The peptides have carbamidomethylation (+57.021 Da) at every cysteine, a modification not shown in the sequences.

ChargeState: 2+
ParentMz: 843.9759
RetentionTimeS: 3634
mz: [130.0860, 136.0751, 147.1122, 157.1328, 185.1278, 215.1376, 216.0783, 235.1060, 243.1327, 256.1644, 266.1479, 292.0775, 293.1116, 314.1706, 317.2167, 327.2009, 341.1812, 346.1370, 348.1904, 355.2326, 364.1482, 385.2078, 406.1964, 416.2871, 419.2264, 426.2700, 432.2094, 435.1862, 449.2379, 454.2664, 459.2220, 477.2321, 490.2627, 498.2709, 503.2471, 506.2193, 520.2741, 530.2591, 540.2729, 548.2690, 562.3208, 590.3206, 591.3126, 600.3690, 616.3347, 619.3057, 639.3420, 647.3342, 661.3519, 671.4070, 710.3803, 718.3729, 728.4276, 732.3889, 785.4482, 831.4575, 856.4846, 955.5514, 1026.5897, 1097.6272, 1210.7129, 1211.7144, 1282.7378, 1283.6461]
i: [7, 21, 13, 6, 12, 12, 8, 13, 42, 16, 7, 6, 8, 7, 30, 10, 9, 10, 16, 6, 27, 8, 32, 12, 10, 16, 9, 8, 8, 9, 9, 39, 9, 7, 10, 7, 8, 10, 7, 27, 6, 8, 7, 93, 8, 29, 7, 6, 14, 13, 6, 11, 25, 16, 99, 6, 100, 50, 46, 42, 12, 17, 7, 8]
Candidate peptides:
* IEYALAAVAGGAPSVGIK, secure, 99%
Error: +1.2 ppm
Bond coverage: 14 of 17
Neutral mass: 1685.937 Da
Fragment ions: y1 +K = 147.1122 | y3 +GI = 317.2167 | y4 +V = 416.2871 | y6 +PS = 600.3690 | y7 +A = 671.4070 | y8 +G = 728.4276 | y9 +G = 785.4482 | y10 +A = 856.4846 | y11 +V = 955.5514 | y12 +A = 1026.5897 | y13 +A = 1097.6272 | y14 +L = 1210.7129 | b2 +IE = 243.1327 | b3 +Y = 406.1964 | b4 +A = 477.2321 | b5 +L = 590.3206 | b6 +A = 661.3519 | b7 +A = 732.3889 | b8 +V = 831.4575 | y1-NH3 = 130.0860 | b4-H2O = 459.2220 | a2 = 215.1376 | a4 = 449.2379 | a5 = 562.3208 | internal AL-CO = 157.1328 | internal AL = 185.1278 | internal YA = 235.1060 | internal ALA = 256.1644 | internal EY = 293.1116 | internal ALAA = 327.2009 | internal PSVG = 341.1812 | internal EYA-H2O = 346.1370 | internal YAL = 348.1904 | internal LAAV = 355.2326 | internal EYA = 364.1482 | internal YALA = 419.2264 | internal PSVGI = 454.2664 | Y immonium = 136.0751 | y14 M+1 = 1211.7144

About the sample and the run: The sample was sourced from Homo sapiens. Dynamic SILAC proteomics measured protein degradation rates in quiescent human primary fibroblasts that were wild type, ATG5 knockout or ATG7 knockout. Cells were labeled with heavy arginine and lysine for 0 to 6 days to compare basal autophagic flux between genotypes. Recorded for this sample: strain: HCA2-hTert; material: primary fibroblasts; genotype: wild type; treatment: heavy SILAC labeling (13C6 Arg, 13C6 Lys); time: 4 days of labeling; medium: SILAC MEM with 15% dialyzed FBS; setting: confluent quiescent culture; fraction: 6. Fragmentation type: HCD.